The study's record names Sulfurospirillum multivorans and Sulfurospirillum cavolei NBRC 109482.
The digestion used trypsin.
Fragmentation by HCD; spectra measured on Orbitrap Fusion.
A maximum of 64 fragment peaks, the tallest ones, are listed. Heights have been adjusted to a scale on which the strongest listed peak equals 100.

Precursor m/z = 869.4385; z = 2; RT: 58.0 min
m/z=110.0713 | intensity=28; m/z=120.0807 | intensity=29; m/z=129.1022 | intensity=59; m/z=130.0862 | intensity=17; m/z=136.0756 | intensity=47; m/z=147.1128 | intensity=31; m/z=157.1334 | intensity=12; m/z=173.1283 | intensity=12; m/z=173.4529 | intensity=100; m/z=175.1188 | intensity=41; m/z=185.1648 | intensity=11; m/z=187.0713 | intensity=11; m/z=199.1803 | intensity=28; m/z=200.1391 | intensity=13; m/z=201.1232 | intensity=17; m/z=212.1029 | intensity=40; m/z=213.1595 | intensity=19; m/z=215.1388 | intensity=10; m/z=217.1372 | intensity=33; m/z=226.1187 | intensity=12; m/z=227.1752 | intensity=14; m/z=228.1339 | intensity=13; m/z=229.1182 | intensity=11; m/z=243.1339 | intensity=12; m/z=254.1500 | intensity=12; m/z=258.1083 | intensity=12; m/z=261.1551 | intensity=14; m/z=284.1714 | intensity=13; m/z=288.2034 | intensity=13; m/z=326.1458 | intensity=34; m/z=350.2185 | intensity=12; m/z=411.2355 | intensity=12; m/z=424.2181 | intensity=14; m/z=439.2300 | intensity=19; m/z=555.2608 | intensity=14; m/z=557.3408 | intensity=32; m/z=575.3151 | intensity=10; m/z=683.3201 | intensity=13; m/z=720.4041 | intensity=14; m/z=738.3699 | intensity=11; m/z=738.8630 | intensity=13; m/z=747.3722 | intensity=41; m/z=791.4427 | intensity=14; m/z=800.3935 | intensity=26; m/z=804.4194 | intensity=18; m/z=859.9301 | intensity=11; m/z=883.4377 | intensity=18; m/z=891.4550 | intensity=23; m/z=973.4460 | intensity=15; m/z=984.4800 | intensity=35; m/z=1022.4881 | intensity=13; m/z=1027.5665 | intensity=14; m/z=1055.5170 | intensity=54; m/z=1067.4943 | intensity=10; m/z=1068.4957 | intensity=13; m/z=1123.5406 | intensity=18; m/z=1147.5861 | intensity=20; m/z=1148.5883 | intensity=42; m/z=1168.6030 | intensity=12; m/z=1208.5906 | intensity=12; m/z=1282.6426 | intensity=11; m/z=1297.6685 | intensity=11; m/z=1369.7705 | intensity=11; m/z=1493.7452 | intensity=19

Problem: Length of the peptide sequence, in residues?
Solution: Length: 15 residues.

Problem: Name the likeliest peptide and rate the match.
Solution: MIPNNLATSIQMYNK
ID confidence: 0.99
Competing matches: -

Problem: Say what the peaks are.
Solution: y(1)-H2O 129.1022, y(1)-NH3 130.0862, Y immonium 136.0756, y(1) 147.1128, a(2) 217.1372, y(2) 261.1551, internal-PNN 326.1458, y(3) 424.2181, internal-IPNN 439.2300, y(4) 555.2608, y(5) 683.3201, y(13)-H2O++ 738.3699, y(13)-NH3++ 738.8630, y(13)++ 747.3722, y(7) 883.4377, y(8) 984.4800, y(9) 1055.5170, y(10) 1168.6030, y(11) 1282.6426, y(13) 1493.7452

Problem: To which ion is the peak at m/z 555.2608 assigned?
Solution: The ion at m/z 555.2608 is y(4), corresponding to the last 4 residues (MYNK), charge 1+.

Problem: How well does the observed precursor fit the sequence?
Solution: Compared with the calculated m/z (869.4368), the error amounts to +2.0 ppm.

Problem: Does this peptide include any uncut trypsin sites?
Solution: Zero missed sites.

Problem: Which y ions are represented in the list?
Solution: y1, y2, y3, y4, y5, y7, y8, y9, y10, y11 and y13.